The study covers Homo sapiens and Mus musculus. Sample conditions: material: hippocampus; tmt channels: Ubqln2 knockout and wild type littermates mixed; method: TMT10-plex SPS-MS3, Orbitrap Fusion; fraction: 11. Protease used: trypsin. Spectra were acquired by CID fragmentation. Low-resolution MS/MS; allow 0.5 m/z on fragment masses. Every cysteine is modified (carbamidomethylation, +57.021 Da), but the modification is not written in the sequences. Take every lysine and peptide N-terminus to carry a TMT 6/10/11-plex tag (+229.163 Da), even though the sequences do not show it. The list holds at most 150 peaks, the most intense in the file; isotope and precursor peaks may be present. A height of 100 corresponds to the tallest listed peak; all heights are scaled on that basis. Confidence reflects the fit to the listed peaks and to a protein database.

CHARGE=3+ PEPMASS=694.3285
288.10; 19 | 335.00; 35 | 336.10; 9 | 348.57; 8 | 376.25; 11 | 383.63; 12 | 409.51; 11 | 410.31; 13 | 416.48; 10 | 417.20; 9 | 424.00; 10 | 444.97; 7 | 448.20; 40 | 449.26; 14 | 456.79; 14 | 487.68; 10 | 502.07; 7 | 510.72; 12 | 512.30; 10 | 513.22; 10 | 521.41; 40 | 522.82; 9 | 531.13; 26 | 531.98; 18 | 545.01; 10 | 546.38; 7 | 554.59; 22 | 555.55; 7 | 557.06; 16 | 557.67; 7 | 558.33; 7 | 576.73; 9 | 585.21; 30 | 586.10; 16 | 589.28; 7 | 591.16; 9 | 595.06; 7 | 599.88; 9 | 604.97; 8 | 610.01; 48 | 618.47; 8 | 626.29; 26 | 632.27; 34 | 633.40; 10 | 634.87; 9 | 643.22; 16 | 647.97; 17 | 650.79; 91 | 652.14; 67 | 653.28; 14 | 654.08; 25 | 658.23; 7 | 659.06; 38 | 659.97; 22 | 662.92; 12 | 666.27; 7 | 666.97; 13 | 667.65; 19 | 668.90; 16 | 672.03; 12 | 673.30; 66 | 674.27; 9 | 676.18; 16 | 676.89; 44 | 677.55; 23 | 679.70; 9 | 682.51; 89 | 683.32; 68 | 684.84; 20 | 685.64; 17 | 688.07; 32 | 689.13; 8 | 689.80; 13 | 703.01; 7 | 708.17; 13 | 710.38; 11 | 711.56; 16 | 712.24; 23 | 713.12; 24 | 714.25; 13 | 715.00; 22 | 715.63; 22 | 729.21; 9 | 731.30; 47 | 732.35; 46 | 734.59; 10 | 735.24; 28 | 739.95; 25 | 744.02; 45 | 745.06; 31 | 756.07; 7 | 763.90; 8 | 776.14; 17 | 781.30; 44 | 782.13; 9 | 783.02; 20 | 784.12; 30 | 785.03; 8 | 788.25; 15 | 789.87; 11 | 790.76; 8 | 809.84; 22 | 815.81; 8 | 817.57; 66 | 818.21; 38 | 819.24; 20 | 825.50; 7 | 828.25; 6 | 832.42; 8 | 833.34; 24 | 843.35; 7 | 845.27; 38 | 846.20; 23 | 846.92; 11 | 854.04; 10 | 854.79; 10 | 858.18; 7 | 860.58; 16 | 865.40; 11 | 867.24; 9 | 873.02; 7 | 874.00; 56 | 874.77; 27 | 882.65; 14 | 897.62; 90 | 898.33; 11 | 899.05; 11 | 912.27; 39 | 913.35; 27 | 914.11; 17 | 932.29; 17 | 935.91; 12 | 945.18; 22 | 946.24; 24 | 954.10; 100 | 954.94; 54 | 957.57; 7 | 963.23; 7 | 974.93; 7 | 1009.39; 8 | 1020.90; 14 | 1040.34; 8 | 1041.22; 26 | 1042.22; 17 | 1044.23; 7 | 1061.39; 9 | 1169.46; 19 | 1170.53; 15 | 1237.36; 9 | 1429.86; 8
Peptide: GPELSAQEQMEGM[Oxidation]LCR (near certain, 99%)
PTMs: oxidation on M13; Chemical formula: C81[13C]4H142N23[15N]O30S3; Theoretical neutral mass: 2079.9590 Da; Error: +2.2 ppm; Cleavages seen: 11 of 15; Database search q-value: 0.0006; Protein match: Spectrin beta chain (Sptbn2, Q68FG2); Protein positions: 2212-2227; Protein's organism: Mus musculus; Order not fixed by the main ion series: P2-L4, A6-E8
Peak identities: 335.00 -> y2; 448.20 -> y3; 595.06 -> y4; 652.14 -> y5; 781.30 -> y6; 912.27 -> y7; 1040.34 -> y8; 684.84 -> y11++; 897.62 -> y15++; 626.29 -> b4; 521.41 -> b8++; 650.79 -> b10++; 744.02 -> b12++; 817.57 -> b13++; 874.00 -> b14++; 954.10 -> b15++; 585.21 -> y9++ or b9++; 1169.46 -> b9 or y9; 449.26 -> y3 isotope; 653.28 -> y5 isotope; 782.13 -> y6 isotope; 913.35 -> y7 isotope